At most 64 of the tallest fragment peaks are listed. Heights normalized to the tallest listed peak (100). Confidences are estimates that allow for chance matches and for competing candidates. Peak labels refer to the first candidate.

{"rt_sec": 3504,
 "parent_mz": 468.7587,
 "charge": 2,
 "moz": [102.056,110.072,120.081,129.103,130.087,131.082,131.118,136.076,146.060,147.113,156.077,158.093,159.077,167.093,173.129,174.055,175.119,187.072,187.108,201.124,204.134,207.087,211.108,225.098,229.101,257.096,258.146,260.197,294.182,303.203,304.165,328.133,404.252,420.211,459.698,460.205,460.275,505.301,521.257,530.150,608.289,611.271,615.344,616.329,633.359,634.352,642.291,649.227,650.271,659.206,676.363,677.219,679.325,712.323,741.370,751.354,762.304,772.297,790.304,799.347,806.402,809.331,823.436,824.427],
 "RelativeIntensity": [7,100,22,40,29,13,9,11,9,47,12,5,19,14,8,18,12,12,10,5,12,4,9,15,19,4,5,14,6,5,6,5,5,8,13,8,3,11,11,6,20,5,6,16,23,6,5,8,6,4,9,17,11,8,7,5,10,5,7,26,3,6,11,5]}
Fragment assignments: 147.113 is y1 | 204.134 is y2 | 303.203 is y3 | 404.252 is y4 | 505.301 is y5 | 633.359 is y6 | 823.436 is y7 | 304.165 is b2 | 129.103 is y1-H2O | 130.087 is y1-NH3 | 187.108 is y2-NH3 | 615.344 is y6-H2O | 616.329 is y6-NH3 | 806.402 is y7-NH3 | 258.146 is int TVG
Potential peptides:
1) LW[Trp->Kynurenin]QTTVGK [90%]
PTMs: oxidation to kynurenine on W2; Formula: C42H69N11O13; Precursor mass error: -5.1 ppm; Cleavages seen: 7 of 7; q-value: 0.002

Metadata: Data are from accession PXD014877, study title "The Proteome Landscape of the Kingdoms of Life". Automated in-StageTip (PreOmics iST) lysis, reduction and alkylation at 95 °C, trypsin/LysC digestion; eukaryotic peptides fractionated into 8 high-pH reversed-phase fractions; nanoLC on uPAC micropillar columns, label-free DDA on Q Exactive HF-X. The proteins had been digested by trypsin. These are HCD spectra.